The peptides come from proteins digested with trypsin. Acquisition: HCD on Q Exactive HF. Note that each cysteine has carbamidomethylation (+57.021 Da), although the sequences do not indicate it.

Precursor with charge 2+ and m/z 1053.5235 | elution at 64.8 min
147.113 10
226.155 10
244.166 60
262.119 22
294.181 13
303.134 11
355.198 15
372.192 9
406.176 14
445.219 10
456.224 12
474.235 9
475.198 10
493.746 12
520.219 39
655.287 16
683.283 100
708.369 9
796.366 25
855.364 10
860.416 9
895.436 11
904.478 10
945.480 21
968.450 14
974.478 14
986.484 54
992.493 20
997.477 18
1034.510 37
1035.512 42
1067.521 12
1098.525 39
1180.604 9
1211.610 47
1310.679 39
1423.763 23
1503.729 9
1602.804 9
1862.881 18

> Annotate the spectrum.
- 147.113: y1 +K
- 244.166: y2 +P
- 860.416: y7
- 997.477: y8 +H
- 1098.525: y9 +T
- 1211.610: y10 +I
- 1310.679: y11 +V
- 1423.763: y12 +L
- 406.176: b3 +(pyro)-QFF
- 520.219: b4 +N
- 683.283: b5 +Y
- 796.366: b6 +L
- 895.436: b7 +V
- 1503.729: b12
- 1602.804: b13 +V
- 1862.881: b15 +ME
- 226.155: y2-18
- 355.198: y3-18
- 655.287: a5
- 262.119: internal-FN

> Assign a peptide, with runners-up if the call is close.
1. (pyro)-QFFNYLVITHEQVMEPK - 0.99

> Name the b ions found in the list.
b3, b4, b5, b6, b7, b12, b13 and b15.

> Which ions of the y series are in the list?
y1, y2, y7, y8, y9, y10, y11 and y12.